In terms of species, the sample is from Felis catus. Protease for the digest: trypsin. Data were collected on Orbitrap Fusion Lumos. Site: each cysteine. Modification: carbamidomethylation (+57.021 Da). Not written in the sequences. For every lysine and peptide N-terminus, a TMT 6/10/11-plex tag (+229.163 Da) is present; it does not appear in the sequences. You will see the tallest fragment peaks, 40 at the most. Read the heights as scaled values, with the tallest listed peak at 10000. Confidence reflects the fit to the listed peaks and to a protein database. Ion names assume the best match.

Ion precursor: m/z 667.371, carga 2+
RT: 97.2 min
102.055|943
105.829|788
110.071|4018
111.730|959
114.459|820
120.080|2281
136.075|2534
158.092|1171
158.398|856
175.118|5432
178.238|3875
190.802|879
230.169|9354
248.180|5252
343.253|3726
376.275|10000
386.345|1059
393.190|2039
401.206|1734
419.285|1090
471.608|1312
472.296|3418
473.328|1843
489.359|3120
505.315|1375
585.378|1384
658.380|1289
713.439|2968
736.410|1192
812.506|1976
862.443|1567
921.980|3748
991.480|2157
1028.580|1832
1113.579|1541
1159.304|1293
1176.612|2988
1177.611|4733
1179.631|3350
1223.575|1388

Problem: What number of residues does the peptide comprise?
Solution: Number of residues: 9.

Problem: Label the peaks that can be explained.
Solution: 102.06 is imm(E), 158.09 is y1-NH3, 175.12 is y1, 230.17 is cleaved tag, 343.25 is b1, 393.19 is y3, 472.30 is b2, 585.38 is b3, 713.44 is b4, 812.51 is b5, 862.44 is y7, 991.48 is y8, 1028.58 is b7

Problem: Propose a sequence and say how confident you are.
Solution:
- LELQVESMR, 99%

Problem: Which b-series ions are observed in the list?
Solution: b1, b2, b3, b4, b5 and b7.

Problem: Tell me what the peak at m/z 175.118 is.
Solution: The ion y1 accounts for m/z 175.118: the last residue (R), charge 1+.

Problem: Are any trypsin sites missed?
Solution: The peptide contains none.

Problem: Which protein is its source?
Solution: Optineurin (OPTN, A0ABI7XJT6), residues 355 to 363.